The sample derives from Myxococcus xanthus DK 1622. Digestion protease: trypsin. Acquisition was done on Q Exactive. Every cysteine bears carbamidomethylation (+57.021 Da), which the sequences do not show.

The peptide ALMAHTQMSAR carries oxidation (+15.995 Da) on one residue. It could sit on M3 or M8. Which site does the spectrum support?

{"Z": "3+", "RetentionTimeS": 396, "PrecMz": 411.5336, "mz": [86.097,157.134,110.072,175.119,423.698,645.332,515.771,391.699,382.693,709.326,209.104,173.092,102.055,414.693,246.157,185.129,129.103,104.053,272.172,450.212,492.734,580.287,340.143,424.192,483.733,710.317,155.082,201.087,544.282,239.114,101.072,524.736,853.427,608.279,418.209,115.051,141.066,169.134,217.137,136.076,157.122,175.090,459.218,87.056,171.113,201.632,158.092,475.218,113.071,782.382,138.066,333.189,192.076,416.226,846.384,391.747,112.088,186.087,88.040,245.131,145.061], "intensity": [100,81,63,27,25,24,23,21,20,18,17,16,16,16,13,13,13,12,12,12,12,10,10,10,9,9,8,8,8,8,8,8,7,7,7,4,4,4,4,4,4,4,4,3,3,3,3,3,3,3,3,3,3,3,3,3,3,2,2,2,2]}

Position of the modification: M8. Written out: ALMAHTQM[Oxidation]SAR. Evidence: y7(2+) at 423.698, y5 at 608.279 and y6 at 709.326. Fits M8. Does not fit M3.

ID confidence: confident, 99%
Peak annotations: {"imm(L/I)": 86.097, "imm(Q)": 101.072, "imm(M)": 104.053, "imm(H)": 110.072, "imm(R-NH3)": 112.088, "a2": 157.134, "y1-NH3": 158.092, "y1": 175.119, "b2": 185.129, "internal-AH": 209.104, "internal-LM-CO": 217.137, "internal-HT": 239.114, "internal-LM": 245.131, "y2": 246.157, "y3": 333.189, "internal-MAH": 340.143, "y7-CH4SO(2+)": 391.699, "y7-H2O(2+)": 414.693, "y4-CH4SO": 416.226, "y7(2+)": 423.698, "y8-H2O(2+)": 450.212, "y8(2+)": 459.218, "y9-CH4SO(2+)": 492.734, "y9(2+)": 524.736, "y5-CH4SO": 544.282, "y5": 608.279, "y6-CH4SO": 645.332, "y6": 709.326, "y7": 846.384, "y8-CH4SO": 853.427}